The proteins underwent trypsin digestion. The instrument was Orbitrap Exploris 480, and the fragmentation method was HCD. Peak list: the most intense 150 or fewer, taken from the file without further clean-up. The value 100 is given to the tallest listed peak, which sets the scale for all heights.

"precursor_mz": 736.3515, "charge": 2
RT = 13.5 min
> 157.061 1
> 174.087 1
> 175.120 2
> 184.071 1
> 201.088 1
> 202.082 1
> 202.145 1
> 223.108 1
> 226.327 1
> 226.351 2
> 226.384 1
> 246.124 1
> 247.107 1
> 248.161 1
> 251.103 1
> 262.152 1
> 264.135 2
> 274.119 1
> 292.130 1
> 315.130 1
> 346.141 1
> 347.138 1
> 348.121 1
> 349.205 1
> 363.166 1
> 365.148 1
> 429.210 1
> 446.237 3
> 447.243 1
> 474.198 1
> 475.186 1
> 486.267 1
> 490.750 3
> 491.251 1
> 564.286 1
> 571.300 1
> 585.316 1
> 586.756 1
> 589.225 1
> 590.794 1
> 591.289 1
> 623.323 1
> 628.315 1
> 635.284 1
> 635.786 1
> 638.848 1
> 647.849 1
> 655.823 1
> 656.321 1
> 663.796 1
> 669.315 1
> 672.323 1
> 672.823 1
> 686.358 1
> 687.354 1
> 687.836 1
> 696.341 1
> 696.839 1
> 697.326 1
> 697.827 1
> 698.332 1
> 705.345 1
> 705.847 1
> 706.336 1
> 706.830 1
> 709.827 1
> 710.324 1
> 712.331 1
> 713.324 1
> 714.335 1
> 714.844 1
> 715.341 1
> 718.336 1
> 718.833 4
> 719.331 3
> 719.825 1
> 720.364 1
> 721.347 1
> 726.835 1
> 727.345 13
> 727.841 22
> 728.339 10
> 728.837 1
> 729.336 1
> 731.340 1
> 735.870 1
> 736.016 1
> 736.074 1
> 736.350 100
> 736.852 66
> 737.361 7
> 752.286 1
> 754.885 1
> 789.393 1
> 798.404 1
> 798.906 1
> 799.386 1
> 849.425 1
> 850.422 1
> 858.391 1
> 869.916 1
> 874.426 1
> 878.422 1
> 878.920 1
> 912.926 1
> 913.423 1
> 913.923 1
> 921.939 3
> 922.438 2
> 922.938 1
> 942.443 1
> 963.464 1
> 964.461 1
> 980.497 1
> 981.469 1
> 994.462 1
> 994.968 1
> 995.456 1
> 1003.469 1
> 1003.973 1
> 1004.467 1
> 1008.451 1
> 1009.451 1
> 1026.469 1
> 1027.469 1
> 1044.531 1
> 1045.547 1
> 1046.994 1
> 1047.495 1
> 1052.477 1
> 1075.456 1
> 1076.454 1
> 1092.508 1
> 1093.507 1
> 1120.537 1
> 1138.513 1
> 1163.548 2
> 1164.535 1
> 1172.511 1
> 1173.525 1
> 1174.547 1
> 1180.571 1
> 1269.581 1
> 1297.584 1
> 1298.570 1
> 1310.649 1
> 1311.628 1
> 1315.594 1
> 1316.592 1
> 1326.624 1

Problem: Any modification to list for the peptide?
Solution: No.

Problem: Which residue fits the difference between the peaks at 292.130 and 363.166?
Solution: The residue mass of alanine (A) is 71.037, which matches the gap of 71.036.

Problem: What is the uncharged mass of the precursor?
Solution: (m/z − 1.00728) × 2 = 1470.688 Da.

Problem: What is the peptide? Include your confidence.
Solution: QYAENYTRPSSR, 99%

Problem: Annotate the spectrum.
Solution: 175.120 -> y1, 262.152 -> y2, 446.237 -> y4, 980.497 -> y8, 490.750 -> y8²⁺, 1180.571 -> y10, 590.794 -> y10²⁺, 672.323 -> y11²⁺, 292.130 -> b2, 363.166 -> b3, 1026.469 -> b8, 1297.584 -> b11, 429.210 -> y4-NH3, 585.316 -> y5-NH3, 686.358 -> y6-NH3, 849.425 -> y7-NH3, 963.464 -> y8-NH3, 1092.508 -> y9-NH3, 1163.548 -> y10-NH3, 274.119 -> b2-H2O, 346.141 -> b3-NH3, 474.198 -> b4-H2O, 475.186 -> b4-NH3, 589.225 -> b5-NH3, 752.286 -> b6-NH3, 1008.451 -> b8-H2O, 264.135 -> a2, 727.345 -> p-H2O²⁺, 727.841 -> p-NH3²⁺, 736.350 -> p²⁺, 201.088 -> int(AE), 315.130 -> int(AEN), 447.243 -> y4 iso1, 491.251 -> y8²⁺ iso1, 672.823 -> y11²⁺ iso1, 728.339 -> p-NH3²⁺ iso1, 728.837 -> p-NH3²⁺ iso2, 729.336 -> p-NH3²⁺ iso3, 736.852 -> p²⁺ iso1, 850.422 -> y7-NH3 iso1, 964.461 -> y8-NH3 iso1, 1027.469 -> b8 iso1, 1093.507 -> y9-NH3 iso1
Likely also present: NSYSC(cam)SVVHEGLHNHHTTK (3+, m/z 736.34): 202.082 -> b2, 248.161 -> y2, 365.148 -> b3, 486.267 -> y4, 874.426 -> y7, 1044.531 -> y9